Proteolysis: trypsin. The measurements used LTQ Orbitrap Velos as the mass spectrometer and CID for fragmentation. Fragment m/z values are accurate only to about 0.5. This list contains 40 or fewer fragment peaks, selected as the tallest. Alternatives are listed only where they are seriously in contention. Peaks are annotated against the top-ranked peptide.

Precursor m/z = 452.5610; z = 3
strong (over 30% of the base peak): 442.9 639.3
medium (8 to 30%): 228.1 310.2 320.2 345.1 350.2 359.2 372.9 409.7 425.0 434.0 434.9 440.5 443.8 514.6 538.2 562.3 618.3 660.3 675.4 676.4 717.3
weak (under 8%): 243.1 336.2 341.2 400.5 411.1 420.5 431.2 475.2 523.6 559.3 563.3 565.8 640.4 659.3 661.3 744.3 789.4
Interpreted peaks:
310.2 y2 +YK
538.2 y4 +ID
639.3 y5 +T
320.2 y5 2+
420.5 y7 2+ +TV
345.1 b3 +SEK
618.3 b6 +GDT
717.3 b7 +V
359.2 b7 2+
409.7 b8 2+ +T
411.1 y7-H2O 2+
350.2 b7-H2O 2+
640.4 y5 iso1
Ranked matches: {"SEKGDTVTIDYK": 0.99}
Modifications: none | Formula: C58H94N14O23 | Theoretical neutral mass: 1354.6616 Da